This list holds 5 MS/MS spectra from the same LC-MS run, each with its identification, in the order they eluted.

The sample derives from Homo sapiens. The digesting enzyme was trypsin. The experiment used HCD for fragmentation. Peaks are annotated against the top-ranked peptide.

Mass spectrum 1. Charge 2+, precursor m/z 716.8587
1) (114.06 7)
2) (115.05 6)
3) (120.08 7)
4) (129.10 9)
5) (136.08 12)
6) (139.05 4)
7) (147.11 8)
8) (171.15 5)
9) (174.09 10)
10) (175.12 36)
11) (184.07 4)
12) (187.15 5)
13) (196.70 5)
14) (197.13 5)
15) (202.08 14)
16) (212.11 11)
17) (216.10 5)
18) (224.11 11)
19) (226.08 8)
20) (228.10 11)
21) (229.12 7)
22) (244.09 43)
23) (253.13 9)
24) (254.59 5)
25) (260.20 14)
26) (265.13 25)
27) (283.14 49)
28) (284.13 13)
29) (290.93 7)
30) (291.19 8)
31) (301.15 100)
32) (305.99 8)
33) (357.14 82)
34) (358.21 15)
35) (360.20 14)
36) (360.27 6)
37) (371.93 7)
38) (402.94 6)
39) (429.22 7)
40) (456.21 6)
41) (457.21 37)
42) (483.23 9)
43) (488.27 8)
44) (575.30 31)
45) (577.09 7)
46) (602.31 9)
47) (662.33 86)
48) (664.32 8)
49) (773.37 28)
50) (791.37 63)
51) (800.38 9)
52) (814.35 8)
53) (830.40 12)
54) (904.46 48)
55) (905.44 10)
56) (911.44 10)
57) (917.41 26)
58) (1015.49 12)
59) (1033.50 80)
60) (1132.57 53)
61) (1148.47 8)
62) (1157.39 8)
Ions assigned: 175.12 (y1); 360.20 (y3); 488.27 (y4); 575.30 (y5); 662.33 (y6); 791.37 (y7); 904.46 (y8); 1033.50 (y9); 1132.57 (y10); 202.08 (b2); 301.15 (b3); 773.37 (y7-H2O); 1015.49 (y9-H2O); 184.07 (b2-H2O); 283.14 (b3-H2O); 284.13 (b3-NH3); 174.09 (a2); 216.10 (SQ internal); 229.12 (VE internal)
First choice: NSVVEIESSQGQR
Certainty: 99%
Protein match: Zinc finger protein 337 (ZNF337, Q9Y3M9)
Organism: Homo sapiens
Order taken from the database: N1-S2, G11-Q12

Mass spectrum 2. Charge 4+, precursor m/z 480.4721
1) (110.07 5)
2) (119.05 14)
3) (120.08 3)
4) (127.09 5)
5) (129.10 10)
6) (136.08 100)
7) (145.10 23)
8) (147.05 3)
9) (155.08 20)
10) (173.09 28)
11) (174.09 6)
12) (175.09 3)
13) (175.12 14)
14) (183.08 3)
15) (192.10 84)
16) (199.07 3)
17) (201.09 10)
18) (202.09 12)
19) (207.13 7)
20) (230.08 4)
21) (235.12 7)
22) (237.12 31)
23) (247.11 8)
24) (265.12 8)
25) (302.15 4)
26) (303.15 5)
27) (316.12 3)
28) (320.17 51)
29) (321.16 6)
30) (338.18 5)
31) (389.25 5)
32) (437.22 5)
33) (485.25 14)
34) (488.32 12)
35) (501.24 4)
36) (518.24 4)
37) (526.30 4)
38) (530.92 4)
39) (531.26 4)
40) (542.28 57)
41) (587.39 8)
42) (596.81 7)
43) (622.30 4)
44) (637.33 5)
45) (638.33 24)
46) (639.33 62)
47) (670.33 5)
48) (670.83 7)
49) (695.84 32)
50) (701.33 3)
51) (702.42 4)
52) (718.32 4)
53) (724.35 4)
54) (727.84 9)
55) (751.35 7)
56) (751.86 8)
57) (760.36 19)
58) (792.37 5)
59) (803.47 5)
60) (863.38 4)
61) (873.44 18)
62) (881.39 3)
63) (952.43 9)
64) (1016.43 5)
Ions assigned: 175.12 (y1); 338.18 (y2); 485.25 (y3); 542.28 (y4); 639.33 (y5); 320.17 (y5^2); 873.44 (y7); 437.22 (y7^2); 596.81 (y9^2); 670.33 (y10^2); 727.84 (y11^2); 792.37 (y12^2); 265.12 (b2); 622.30 (y5-NH3); 638.33 (y10-CH4SO^2); 695.84 (y11-CH4SO^2); 760.36 (y12-CH4SO^2); 247.11 (b2-H2O); 237.12 (a2); 127.09 (PG-CO internal); 145.10 (TA-CO internal); 155.08 (PG internal); 173.09 (TA internal); 183.08 (AE-H2O internal); 201.09 (AE internal); 207.13 (PH-CO internal); 235.12 (PH internal); 302.15 (PGF internal); 316.12 (AED internal); 110.07 (Imm-H); 120.08 (Imm-F); 136.08 (Imm-Y); 670.83 (y10^2 13C)
First choice: YTAEDM[+15.9949]YRPHPGFYR
Certainty: 99%
Protein match: Voltage-dependent calcium channel gamma-5 subunit (CACNG5, Q9UF02)
Organism: Homo sapiens
Order taken from the database: Y1-T2, Y7-R8, P9-H10

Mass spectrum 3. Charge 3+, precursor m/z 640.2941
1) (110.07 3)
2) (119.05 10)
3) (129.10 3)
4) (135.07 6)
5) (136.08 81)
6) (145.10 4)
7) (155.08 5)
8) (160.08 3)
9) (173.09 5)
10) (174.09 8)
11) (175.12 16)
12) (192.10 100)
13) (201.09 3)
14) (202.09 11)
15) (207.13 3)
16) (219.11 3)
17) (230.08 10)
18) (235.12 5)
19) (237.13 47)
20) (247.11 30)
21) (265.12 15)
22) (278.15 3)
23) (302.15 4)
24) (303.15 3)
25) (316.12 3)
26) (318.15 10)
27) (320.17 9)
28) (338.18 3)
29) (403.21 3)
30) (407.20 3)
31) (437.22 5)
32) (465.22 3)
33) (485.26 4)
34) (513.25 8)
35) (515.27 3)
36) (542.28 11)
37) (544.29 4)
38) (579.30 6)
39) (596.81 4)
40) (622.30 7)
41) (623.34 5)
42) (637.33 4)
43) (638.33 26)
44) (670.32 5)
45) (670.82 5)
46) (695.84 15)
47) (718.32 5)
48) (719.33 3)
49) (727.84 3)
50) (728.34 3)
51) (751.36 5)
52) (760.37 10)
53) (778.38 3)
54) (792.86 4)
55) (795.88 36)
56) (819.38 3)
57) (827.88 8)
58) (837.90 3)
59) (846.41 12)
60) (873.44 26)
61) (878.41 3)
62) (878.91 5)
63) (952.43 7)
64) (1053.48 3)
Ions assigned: 175.12 (y1); 338.18 (y2); 485.26 (y3); 542.28 (y4); 320.17 (y5^2); 873.44 (y7); 437.22 (y7^2); 515.27 (y8^2); 596.81 (y9^2); 670.32 (y10^2); 727.84 (y11^2); 827.88 (y13^2); 878.41 (y14^2); 265.12 (b2); 622.30 (y5-NH3); 638.33 (y10-CH4SO^2); 695.84 (y11-CH4SO^2); 719.33 (y11-NH3^2); 795.88 (y13-CH4SO^2); 819.38 (y13-NH3^2); 846.41 (y14-CH4SO^2); 247.11 (b2-H2O); 318.15 (b3-H2O); 237.13 (a2); 145.10 (TA-CO internal); 155.08 (PG internal); 173.09 (TA internal); 201.09 (AE internal); 207.13 (PH-CO internal); 235.12 (PH internal); 302.15 (PGF internal); 316.12 (AED internal); 465.22 (PGFY internal); 110.07 (Imm-H); 136.08 (Imm-Y); 670.82 (y10^2 13C); 728.34 (y11^2 13C); 878.91 (y14^2 13C)
First choice: YTAEDM[+15.9949]YRPHPGFYR
Certainty: 99%
Protein match: Voltage-dependent calcium channel gamma-5 subunit (CACNG5, Q9UF02)
Organism: Homo sapiens
Order taken from the database: A3-E4, P9-H10

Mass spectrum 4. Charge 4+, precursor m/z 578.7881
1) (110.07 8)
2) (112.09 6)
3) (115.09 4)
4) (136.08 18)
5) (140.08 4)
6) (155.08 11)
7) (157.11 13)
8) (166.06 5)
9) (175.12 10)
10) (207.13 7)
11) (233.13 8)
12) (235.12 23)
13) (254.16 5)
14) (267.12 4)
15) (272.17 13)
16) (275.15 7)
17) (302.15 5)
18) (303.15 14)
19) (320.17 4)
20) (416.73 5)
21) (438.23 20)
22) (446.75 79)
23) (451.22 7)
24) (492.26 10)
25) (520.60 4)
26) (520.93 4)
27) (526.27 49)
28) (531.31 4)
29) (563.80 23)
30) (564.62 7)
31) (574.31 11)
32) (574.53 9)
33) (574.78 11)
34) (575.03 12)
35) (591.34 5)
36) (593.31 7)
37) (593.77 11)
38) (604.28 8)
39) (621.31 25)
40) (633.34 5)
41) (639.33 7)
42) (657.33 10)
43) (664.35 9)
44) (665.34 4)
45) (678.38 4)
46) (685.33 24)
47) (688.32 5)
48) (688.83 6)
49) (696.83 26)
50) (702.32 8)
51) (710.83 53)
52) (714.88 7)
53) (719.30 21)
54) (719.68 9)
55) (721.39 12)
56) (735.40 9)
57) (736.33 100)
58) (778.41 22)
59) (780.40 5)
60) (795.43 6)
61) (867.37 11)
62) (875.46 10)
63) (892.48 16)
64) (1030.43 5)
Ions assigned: 175.12 (y1); 272.17 (y2); 591.34 (y4); 795.43 (y6); 892.48 (y7); 446.75 (y7^2); 563.80 (y9^2); 526.27 (y12^3); 564.62 (y13^3); 320.17 (b2); 492.26 (b4); 621.31 (b5); 736.33 (b6); 867.37 (b7); 1030.43 (b8); 593.77 (b9^2); 710.83 (b11^2); 157.11 (y1-H2O); 254.16 (y2-H2O); 574.31 (y4-NH3); 721.39 (y5-NH3); 778.41 (y6-NH3); 875.46 (y7-NH3); 438.23 (y7-NH3^2); 633.34 (y10-NH3^2); 714.88 (y11-NH3^2); 780.40 (y12-NH3^2); 303.15 (b2-NH3); 604.28 (b5-NH3); 302.15 (b5-H2O^2); 719.30 (b6-NH3); 702.32 (b11-NH3^2); 593.31 (a5); 574.53 (precursor-NH3^4); 155.08 (PG internal); 207.13 (PH-CO internal); 235.12 (PH internal); 451.22 (MYR internal); 110.07 (Imm-H); 112.09 (Imm-R-NH3); 136.08 (Imm-Y); 574.78 (precursor-NH3^4 13C); 575.03 (precursor-NH3^4 13C2)
First choice: RYTAEDMYRPHPGFYRPR
Certainty: 99%
Protein match: Voltage-dependent calcium channel gamma-5 subunit (CACNG5, Q9UF02)
Organism: Homo sapiens
Order taken from the database: R1-Y2, T3-A4, P10-H11, G13-F14, Y15-R16

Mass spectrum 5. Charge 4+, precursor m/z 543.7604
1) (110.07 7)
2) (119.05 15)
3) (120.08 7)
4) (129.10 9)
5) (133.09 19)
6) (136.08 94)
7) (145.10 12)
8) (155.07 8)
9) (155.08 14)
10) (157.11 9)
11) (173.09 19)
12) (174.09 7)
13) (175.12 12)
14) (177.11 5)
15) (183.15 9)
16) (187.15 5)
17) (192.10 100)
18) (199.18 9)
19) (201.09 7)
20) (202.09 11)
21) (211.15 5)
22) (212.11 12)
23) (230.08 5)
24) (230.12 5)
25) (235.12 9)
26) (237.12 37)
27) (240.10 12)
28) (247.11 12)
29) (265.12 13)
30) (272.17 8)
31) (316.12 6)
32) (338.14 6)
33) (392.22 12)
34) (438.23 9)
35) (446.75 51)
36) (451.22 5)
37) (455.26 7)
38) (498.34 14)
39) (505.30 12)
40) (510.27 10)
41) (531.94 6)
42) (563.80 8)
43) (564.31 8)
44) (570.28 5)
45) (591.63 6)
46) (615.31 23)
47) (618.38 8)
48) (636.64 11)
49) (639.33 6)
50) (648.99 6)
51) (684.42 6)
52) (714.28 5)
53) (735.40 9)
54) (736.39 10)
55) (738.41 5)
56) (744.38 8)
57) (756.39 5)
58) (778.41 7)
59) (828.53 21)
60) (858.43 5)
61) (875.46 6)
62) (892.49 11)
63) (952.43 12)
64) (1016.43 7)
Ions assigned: 175.12 (y1); 272.17 (y2); 738.41 (y5); 892.49 (y7); 446.75 (y7^2); 563.80 (y9^2); 636.64 (y15^3); 265.12 (b2); 157.11 (y1-H2O); 875.46 (y7-NH3); 438.23 (y7-NH3^2); 247.11 (b2-H2O); 237.12 (a2); 316.12 (AED internal); 110.07 (Imm-H); 120.08 (Imm-F); 136.08 (Imm-Y); 564.31 (y9^2 13C)
First choice: YTAEDM[+15.9949]YRPHPGFYRPR
Certainty: 90%
Protein match: Voltage-dependent calcium channel gamma-5 subunit (CACNG5, Q9UF02)
Organism: Homo sapiens
Order taken from the database: Y1-T2, A3-R8, P9-H10, P11-G12, F13-R15